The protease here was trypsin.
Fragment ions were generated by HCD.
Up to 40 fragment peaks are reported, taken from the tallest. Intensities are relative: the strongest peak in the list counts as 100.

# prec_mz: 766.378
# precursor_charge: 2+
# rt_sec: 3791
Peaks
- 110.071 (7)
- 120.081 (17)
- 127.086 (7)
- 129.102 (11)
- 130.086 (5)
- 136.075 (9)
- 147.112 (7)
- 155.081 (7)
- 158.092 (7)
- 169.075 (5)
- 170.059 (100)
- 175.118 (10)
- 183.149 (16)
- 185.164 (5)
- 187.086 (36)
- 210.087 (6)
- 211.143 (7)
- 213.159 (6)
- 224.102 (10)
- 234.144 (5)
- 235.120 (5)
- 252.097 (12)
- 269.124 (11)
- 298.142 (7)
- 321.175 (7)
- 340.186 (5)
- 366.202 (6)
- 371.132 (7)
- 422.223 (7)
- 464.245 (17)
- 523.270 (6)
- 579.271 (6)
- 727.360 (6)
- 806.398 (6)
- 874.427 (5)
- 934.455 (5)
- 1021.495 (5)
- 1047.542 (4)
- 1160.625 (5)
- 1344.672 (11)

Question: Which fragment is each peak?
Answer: imm F = 120.081, y1-H2O = 129.102, y1-NH3 = 130.086, y1 = 147.112, y2 = 234.144, b3-NH3 = 252.097, b3 = 269.124, y3 = 321.175, PLE internal = 340.186, y4 = 422.223, y5 = 523.270, y7 = 727.360, y8 = 874.427, y9 = 1021.495

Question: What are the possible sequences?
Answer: NGPLEFFGFTTSSK
Conf.: 99%
Other possibilities: none found

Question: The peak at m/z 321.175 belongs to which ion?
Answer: m/z 321.175 corresponds to y3, i.e. the last 3 residues (SSK), charge 1+.

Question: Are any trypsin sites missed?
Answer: No missed sites.

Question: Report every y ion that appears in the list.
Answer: y1, y2, y3, y4, y5, y7, y8 and y9.

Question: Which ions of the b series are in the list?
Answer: b3.